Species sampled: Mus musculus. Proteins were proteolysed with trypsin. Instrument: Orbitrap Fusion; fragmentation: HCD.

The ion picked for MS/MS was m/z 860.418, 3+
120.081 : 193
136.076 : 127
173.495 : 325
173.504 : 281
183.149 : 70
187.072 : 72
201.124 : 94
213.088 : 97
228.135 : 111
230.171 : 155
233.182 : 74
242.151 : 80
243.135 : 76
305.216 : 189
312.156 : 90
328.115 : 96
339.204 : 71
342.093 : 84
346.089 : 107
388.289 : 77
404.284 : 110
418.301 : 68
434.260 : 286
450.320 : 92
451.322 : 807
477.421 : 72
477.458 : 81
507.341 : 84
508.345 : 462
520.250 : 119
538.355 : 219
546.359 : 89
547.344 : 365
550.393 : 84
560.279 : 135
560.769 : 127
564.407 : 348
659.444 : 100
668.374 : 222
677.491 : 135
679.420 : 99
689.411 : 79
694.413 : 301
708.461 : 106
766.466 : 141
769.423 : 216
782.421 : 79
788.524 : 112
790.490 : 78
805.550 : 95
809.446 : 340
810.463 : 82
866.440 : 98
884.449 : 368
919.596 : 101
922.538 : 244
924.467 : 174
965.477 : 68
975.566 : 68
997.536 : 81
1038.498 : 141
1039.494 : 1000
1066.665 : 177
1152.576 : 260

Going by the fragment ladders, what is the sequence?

A neutral mass of 2578.232 Da follows from the precursor at m/z 860.418 with charge 3+.

y-ion ladder, read starting at the C-terminus, from H2O plus a proton (19.018):
y1 451.322: +432.304 = K(+304.21)
y2 508.345: +57.023 = G
y3 668.374: +160.029 = C(+57.02)
y4 769.423: +101.049 = T
y5 884.449: +115.026 = D
y6 997.536: +113.087 = L/I
End of the y ladder to MH+: 1581.70 = an open gap

Starting from a proton (1.007), the b series reads from the N-terminus:
b1 434.260: +433.253 = E with the terminal +304.21
b2 547.344: +113.084 = L/I
b3 694.413: +147.069 = F
b4 809.446: +115.033 = D
b5 924.467: +115.021 = D
b6 1039.494: +115.027 = D
b7 1152.576: +113.082 = L/I

Between the cleavages of b 1152.576 and y 997.536, by the precursor mass: 430.13 = an open gap

Sequence with mass gaps: (tmtpro)-ELFDDDL[430.13 Da]LDTC(cam)GK(tmtpro). Any L could be I.

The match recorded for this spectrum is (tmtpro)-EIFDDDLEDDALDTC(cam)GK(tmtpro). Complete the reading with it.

EDDA weighs 430.134, for the gap of 430.13.
Its calculated mass is 2578.224 Da, and the precursor gives 2578.232.

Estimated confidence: near certain, 99%
Peak labels: 1039.494: b6, 451.322: y1, 508.345: y2, 884.449: y5, 547.344: b2, 809.446: b4, 694.413: b3, 434.260: b1, 1152.576: b7, 668.374: y3, 769.423: y4, 120.081: immonium F, 305.216: tag ion, 924.467: b5, 346.089: int(DDD), 866.440: y5-H2O, 997.536: y6, 243.135: int(LE), 187.072: int(DA)